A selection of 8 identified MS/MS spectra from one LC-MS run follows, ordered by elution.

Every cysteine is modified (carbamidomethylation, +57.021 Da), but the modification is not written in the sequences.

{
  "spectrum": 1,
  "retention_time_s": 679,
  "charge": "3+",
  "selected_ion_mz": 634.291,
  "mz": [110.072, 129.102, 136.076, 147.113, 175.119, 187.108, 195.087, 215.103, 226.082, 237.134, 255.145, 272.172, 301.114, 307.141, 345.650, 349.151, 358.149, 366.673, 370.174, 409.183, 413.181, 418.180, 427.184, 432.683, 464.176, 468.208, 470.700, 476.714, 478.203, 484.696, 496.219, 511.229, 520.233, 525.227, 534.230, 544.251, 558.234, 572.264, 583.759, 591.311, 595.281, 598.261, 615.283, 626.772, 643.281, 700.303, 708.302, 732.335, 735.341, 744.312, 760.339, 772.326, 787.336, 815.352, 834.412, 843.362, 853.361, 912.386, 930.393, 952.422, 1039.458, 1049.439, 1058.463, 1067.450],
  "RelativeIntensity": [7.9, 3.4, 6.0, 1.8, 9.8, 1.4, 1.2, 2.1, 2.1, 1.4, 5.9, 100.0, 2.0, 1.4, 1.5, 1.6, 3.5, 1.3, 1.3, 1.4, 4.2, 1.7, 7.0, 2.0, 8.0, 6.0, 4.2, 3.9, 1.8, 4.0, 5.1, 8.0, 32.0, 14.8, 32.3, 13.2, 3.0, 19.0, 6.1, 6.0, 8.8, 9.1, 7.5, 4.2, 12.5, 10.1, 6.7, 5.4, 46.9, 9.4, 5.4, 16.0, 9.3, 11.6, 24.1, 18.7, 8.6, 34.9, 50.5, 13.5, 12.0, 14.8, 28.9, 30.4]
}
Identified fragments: y1 175.119; y2 272.172; y6 735.341; y7 834.412; b2 215.103; b6 643.281; b7 772.326; b8 843.362; b9 930.393; b10 1067.450; b10++ 534.230; b11++ 583.759; b15++ 815.352; y2-NH3 255.145; y3-NH3 370.174; b8-H2O++ 413.181; b9-H2O 912.386; b10-H2O 1049.439; b10-H2O++ 525.227; a2 187.108; a10 1039.458; int(GH) 195.087; int(HV) 237.134; int(GQD) 301.114; int(YGQ) 349.151; int(YGH) 358.149; int(HAEA) 409.183; int(YGQD) 464.176; imm H 110.072; imm Y 136.076
Suggested sequence: VDYGHAEASHVYGQDPR - high

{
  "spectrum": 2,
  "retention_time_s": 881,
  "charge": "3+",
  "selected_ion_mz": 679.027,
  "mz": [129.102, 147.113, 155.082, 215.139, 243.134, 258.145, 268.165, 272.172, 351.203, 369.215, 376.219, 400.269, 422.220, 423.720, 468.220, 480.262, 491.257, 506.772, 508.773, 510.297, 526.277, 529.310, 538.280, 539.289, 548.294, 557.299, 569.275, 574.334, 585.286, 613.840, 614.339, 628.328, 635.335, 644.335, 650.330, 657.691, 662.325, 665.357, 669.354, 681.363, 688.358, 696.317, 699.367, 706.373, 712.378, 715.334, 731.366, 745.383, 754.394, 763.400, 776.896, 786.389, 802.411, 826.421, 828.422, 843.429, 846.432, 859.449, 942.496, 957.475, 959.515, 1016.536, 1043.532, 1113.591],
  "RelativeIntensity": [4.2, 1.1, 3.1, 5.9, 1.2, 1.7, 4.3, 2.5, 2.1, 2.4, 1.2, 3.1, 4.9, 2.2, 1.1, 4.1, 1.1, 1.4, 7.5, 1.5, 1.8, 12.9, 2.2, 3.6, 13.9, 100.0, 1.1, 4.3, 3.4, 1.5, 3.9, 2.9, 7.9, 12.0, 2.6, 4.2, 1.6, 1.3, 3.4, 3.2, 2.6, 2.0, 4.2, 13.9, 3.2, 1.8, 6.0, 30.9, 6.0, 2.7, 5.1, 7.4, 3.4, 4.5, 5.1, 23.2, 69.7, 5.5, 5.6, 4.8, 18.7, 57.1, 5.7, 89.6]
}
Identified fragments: y1 147.113; y3 376.219; y6 635.335; y7 706.373; y8 843.429; y8++ 422.220; y9 942.496; y14++ 731.366; y16++ 859.449; b5 574.334; b12++ 665.357; y1-H2O 129.102; y2-NH3 258.145; y7-H2O 688.358; y14-CH4SO++ 699.367; b10-H2O++ 538.280; b15-NH3++ 786.389; parent-CH4SO+++ 657.691
Suggested sequence: FGIKQGLM(+15.99)TTVHASTATQK - high

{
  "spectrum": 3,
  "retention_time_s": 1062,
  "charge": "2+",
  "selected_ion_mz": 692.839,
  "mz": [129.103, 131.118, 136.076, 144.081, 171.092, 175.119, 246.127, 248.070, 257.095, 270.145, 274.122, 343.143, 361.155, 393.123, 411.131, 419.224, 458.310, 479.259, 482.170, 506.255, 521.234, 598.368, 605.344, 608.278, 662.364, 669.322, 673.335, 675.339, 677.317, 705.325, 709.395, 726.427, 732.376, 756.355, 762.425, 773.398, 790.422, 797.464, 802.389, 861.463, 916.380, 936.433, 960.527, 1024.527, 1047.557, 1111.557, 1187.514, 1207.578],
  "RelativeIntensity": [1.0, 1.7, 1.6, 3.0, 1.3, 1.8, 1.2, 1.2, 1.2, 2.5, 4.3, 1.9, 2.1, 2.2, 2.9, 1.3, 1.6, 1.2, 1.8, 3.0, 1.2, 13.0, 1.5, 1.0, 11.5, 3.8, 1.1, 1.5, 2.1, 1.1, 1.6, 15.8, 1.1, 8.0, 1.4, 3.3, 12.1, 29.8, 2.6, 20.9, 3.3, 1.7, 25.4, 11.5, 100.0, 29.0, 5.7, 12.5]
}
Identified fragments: y1 175.119; y4 458.310; y5 605.344; y6 662.364; y7 790.422; y8 861.463; y9 1024.527; y10 1111.557; b2 274.122; b3 361.155; y6-CH4SO 598.368; y7-CH4SO 726.427; y7-NH3 773.398; y8-CH4SO 797.464; y9-CH4SO 960.527; y10-CH4SO 1047.557; b3-H2O 343.143; a2 246.127; int(CSY-H2O) 393.123; int(CSY) 411.131; int(CSYA) 482.170; imm Y 136.076
Suggested sequence: ICSYAQGM(+15.99)GIIR - high

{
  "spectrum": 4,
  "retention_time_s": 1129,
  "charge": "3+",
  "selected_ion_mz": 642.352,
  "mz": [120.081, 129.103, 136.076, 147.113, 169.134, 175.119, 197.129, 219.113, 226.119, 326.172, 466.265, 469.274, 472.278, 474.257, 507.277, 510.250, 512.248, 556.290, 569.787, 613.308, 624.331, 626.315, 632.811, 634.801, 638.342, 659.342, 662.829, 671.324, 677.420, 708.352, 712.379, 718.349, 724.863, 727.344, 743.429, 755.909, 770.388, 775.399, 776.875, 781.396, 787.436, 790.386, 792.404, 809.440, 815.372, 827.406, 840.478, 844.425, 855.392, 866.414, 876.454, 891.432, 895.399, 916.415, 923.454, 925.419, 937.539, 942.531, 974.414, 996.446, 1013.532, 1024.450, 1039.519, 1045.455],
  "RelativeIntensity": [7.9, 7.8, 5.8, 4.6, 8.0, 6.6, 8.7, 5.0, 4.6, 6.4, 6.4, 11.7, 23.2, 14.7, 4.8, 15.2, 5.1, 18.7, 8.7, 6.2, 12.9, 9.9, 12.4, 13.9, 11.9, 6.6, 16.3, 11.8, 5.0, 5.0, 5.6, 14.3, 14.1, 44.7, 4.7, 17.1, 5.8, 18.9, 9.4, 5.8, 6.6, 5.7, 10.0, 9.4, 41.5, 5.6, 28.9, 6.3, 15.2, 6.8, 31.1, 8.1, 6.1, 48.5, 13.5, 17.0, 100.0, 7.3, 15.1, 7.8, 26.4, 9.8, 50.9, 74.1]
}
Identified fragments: y1 147.113; y4 472.278; y7 743.429; y8 840.478; y9 937.539; y9++ 469.274; y14++ 755.909; b2 219.113; y1-H2O 129.103; int(PVE) 326.172; int(PPGTI) 466.265; imm F 120.081
Suggested sequence: FAPVTETNKPPGTIPVEK - fairly high

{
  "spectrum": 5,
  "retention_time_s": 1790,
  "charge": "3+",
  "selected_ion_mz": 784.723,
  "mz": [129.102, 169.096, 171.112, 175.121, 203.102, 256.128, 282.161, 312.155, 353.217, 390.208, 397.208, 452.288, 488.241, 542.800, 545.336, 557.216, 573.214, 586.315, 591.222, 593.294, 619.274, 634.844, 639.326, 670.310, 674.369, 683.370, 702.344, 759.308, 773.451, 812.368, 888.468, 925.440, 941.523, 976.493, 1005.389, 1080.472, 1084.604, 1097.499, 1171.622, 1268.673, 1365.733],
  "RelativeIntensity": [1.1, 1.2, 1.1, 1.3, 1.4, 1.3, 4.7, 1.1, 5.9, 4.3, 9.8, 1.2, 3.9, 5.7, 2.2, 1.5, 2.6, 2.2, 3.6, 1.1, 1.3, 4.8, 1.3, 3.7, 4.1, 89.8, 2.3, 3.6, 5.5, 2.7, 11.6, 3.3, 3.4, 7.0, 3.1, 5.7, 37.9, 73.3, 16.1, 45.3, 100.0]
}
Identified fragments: y1 175.121; y4 545.336; y6 773.451; y7 888.468; y9 1084.604; y9++ 542.800; y10 1171.622; y10++ 586.315; y11 1268.673; y11++ 634.844; y12 1365.733; y12++ 683.370; b2 203.102; b6 591.222; b8 759.308; y12-H2O++ 674.369; b3-H2O 256.128; b6-H2O 573.214; int(PA) 169.096; int(PVD) 312.155; int(DPAL) 397.208; int(PPSPVD) 593.294
Suggested sequence: TTADSDPALDPPSPVDVEELKR - high

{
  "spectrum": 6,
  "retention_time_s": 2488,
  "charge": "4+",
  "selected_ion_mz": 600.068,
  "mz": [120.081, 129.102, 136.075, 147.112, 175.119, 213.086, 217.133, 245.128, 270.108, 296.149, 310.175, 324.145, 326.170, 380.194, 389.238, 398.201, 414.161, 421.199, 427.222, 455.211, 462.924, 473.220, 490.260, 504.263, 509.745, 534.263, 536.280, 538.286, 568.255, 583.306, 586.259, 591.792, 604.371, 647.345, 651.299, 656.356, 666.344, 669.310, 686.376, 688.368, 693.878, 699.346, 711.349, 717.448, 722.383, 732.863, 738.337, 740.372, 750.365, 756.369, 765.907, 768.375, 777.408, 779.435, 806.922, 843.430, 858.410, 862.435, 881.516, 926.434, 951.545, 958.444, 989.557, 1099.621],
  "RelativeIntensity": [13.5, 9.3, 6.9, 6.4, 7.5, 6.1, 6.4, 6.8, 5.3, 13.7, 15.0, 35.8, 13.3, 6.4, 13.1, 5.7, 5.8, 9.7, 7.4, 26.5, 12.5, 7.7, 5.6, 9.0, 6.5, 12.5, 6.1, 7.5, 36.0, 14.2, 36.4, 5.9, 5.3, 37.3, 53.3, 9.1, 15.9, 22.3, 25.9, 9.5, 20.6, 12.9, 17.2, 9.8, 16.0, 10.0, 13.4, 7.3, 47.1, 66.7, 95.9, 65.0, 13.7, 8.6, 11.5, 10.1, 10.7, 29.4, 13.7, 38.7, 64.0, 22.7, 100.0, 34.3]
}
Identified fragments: y1 147.112; y2 310.175; y4 538.286; y5 666.344; y6 779.435; y8 989.557; y12++ 693.878; y12+++ 462.924; y13++ 722.383; y14++ 765.907; b2 324.145; b3 421.199; b5 669.310; b6 768.375; y1-H2O 129.102; y15-NH3++ 806.922; b5-H2O 651.299; b6-H2O 750.365; a2 296.149; int(PF-CO) 217.133; int(PF) 245.128; int(PGD) 270.108; int(PGDK) 398.201; imm F 120.081; imm Y 136.075
Suggested sequence: HWPFTVVSGPGDKPLIQVEYK - high

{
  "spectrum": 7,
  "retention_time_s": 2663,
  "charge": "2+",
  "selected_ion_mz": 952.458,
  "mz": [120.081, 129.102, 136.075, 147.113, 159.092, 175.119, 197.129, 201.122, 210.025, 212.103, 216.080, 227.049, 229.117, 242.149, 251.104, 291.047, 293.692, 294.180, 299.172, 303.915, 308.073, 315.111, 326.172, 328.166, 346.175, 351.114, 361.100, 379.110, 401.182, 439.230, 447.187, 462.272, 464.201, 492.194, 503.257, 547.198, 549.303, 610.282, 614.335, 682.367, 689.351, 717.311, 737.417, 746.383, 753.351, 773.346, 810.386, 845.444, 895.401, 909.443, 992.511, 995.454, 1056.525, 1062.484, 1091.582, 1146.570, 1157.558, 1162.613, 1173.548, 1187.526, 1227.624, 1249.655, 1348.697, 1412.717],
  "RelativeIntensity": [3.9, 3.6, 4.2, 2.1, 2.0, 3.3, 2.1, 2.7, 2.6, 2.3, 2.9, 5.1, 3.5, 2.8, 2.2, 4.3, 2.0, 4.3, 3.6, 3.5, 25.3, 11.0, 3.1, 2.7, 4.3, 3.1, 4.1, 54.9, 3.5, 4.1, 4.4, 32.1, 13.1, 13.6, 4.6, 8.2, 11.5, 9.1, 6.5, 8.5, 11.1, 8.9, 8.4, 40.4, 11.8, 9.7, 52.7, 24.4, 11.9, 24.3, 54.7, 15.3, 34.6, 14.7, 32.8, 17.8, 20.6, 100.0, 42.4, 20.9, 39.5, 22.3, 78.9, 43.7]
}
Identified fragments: y1 147.113; y2 294.180; y4 462.272; y5 549.303; y7 753.351; y8 810.386; y9 909.443; y10 1056.525; y14 1412.717; b2 308.073; b3 379.110; b4 492.194; b9 995.454; y1-H2O 129.102; y8-CH4SO 746.383; y11-CH4SO 1091.582; b3-CH4SO 315.111; b3-H2O 361.100; a3 351.114; a4 464.201; imm F 120.081
Suggested sequence: CM(+15.99)AISVAVFVGGM(+15.99)SPAFK - high

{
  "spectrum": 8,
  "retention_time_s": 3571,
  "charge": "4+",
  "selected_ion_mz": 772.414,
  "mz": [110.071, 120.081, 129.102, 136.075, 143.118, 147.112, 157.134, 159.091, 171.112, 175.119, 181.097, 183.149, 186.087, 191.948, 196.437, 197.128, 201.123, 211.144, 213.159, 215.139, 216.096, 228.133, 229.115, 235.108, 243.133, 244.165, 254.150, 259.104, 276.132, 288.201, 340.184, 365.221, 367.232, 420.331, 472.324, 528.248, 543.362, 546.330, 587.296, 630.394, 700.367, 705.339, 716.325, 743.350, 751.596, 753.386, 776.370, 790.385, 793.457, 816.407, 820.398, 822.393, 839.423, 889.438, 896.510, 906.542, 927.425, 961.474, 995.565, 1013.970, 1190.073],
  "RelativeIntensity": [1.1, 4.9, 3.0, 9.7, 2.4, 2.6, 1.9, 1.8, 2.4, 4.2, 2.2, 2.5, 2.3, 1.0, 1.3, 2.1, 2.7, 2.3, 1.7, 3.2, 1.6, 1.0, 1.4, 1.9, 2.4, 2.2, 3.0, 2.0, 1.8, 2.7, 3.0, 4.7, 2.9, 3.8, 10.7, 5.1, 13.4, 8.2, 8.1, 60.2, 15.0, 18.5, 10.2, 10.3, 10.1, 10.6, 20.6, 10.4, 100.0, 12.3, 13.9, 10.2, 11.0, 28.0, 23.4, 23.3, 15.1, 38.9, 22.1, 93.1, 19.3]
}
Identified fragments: y1 175.119; y2 288.201; y4 472.324; y5 543.362; y6 630.394; y7 793.457; y8 906.542; b9 896.510; b4-H2O 367.232; a2 157.134; int(SGN) 259.104; imm Y 136.075
Suggested sequence: IALSLDSPVVISVNAQSGNADELYSAALLR - fairly high

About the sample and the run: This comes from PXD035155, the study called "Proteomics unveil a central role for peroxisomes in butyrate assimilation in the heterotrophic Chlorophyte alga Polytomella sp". This one is from Polytomella sp. SAG 198.80. Protease: trypsin. The instrument in this experiment was Q Exactive HF.